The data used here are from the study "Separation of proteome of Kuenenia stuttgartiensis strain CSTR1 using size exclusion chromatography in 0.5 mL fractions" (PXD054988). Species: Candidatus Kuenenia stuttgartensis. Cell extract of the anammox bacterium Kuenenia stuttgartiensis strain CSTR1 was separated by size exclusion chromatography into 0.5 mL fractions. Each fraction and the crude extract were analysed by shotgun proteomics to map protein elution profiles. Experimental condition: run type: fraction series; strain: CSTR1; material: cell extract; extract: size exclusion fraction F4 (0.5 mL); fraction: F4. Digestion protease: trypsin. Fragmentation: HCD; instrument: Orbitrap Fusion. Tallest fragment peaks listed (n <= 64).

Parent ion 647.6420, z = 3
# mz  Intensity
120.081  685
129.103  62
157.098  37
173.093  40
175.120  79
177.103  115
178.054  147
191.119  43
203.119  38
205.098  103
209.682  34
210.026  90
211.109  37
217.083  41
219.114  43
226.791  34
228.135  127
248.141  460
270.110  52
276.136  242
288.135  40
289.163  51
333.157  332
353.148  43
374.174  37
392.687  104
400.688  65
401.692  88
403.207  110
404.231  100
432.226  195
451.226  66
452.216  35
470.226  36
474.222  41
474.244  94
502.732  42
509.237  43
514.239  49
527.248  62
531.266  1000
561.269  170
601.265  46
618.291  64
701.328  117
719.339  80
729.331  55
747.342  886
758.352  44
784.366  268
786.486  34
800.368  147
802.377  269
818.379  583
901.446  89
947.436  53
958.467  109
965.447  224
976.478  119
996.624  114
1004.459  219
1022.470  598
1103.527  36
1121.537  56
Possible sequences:
1. (cam)-AFGVEGTTVGFATDGANNR | favoured
Fragment matches:
120.081  imm F
129.103  GV-CO internal
157.098  GV internal
173.093  AT internal
175.120  y(1)
177.103  FG-CO internal
191.119  FA-CO internal
205.098  FG internal
217.083  TD internal
219.114  FA internal
248.141  a(2)
276.136  b(2)
289.163  y(2)
333.157  b(3)
374.174  y(7)^2
400.688  y(8)-H2O^2
403.207  y(3)
404.231  a(4)
432.226  b(4)
474.222  y(9)-H2O^2
474.244  y(4)
502.732  y(10)-H2O^2
514.239  y(5)-NH3
531.266  y(5)
561.269  b(5)
618.291  b(6)
701.328  b(7)-H2O
719.339  b(7)
729.331  y(7)-H2O
747.342  y(7)
800.368  y(8)-H2O
802.377  b(8)-H2O
818.379  y(8)
901.446  b(9)-H2O
947.436  y(9)-H2O
958.467  b(10)-H2O
965.447  y(9)
976.478  b(10)
1004.459  y(10)-H2O
1022.470  y(10)
1103.527  y(11)-H2O
1121.537  y(11)